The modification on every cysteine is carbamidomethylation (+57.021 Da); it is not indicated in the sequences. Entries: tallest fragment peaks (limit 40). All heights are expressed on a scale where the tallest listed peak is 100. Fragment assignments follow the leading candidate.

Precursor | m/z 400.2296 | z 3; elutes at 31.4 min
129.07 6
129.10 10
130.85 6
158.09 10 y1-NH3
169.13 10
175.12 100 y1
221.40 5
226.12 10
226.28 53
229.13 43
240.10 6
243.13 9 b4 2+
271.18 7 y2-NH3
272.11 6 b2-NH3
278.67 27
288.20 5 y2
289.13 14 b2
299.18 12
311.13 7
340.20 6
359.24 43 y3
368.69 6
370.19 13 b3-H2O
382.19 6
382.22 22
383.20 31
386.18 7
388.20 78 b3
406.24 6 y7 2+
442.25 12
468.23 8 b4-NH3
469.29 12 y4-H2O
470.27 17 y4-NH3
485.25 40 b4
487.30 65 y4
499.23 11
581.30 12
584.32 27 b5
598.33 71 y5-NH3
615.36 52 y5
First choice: CKVPVQQALR [firm, 99%]
Formula: C51H91N17O14S
Theoretical neutral mass: 1197.6652 Da
Backbone bonds with an ion: 8 of 9
Residues the ladder does not order: C1-K2

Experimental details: Species listed for the study: Synechocystis sp. PCC 6803 and Chlamydomonas reinhardtii. Sample details: extract: co-immunoprecipitation eluate, in-gel trypsin digest. enzyme=trypsin. Peptides were fragmented with HCD.